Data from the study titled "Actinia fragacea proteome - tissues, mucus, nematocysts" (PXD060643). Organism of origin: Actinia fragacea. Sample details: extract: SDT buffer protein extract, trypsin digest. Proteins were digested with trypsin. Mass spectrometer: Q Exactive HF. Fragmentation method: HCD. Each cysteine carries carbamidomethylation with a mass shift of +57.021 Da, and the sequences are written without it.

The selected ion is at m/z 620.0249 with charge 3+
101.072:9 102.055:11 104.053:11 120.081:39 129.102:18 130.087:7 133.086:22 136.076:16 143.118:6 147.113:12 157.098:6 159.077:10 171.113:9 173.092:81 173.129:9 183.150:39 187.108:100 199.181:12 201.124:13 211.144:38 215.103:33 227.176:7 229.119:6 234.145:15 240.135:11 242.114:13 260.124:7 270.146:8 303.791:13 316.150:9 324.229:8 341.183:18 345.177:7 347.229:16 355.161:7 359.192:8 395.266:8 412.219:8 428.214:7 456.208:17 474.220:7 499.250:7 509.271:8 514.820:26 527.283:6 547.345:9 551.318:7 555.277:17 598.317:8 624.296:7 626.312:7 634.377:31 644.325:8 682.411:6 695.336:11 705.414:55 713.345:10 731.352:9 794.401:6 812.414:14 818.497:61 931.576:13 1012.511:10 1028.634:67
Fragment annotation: 129.10: y1-H2O; 130.09: y1-NH3; 143.12: int. VA-CO; 147.11: y1; 159.08: int. TG; 171.11: int. VA; 173.13: int. VT-CO; 183.15: int. PL-CO; 187.11: a2; 199.18: int. LI-CO; 201.12: int. VT; 211.14: int. PL; 215.10: b2; 227.18: int. LI; 234.15: y2; 242.11: int. TGT-H2O; 260.12: int. TGT; 316.15: b3; 324.23: int. PLI; 347.23: y3; 355.16: b4-H2O; 359.19: int. VTGT; 395.27: int. PLIA; 456.21: b5-H2O; 474.22: b5; 514.82: y10(2+); 547.35: y5; 555.28: b6-H2O; 626.31: b7-H2O; 634.38: y6; 644.33: b7; 705.41: y7; 713.35: b8-H2O; 731.35: b8; 812.41: b9-H2O; 818.50: y8; 931.58: y9; 1028.63: y10
Ranking:
  DVTGTVASVPLIASSIISK	almost certain
Theoretical neutral mass: 1857.0459 Da
Precursor error: +3.8 ppm
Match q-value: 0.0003
From protein: Thymidine phosphorylase (LOC116289908, A0A6P8HJD7)
Protein positions: 173-191
Neutral mass: 1857.053 Da
Stretches of unproven order: D1-V2, G4-T5, V6-A7, S15-I16